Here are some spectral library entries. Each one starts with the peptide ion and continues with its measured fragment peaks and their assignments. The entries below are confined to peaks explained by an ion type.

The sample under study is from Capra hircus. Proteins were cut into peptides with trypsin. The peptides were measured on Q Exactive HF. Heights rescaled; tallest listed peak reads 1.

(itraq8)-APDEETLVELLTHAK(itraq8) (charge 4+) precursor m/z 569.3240
(102.05,0.300)[imm E] (110.07,0.224)[imm H] (185.09,0.065)[int(PD-CO)] (187.14,0.171)[int(TL-CO)]
(201.12,0.068)[int(VE-CO)] (213.09,0.216)[int(PD)] (215.14,0.199)[int(TL)] (229.12,0.210)[int(VE)]
(239.11,0.074)[int(TH)] (243.13,0.080)[int(EL)] (305.21,0.105)[intact tag] (330.21,0.271)[y3++]
(342.13,0.151)[int(PDE)] (342.20,0.153)[int(LVE)] (376.25,1.000)[b1] (380.73,0.150)[y4++]
(437.27,0.078)[y5++] (451.31,0.272)[y1] (493.82,0.106)[y6++] (522.35,0.392)[y2]
(558.34,0.074)[y7++] (588.33,0.211)[b3] (607.87,0.097)[y8++] (659.41,0.228)[y3]
(717.37,0.187)[b4] (760.46,0.207)[y4] (846.41,0.126)[b5] (873.54,0.084)[y5]
(929.45,0.138)[b6-H2O] (947.46,0.063)[b6]
How sure: 99%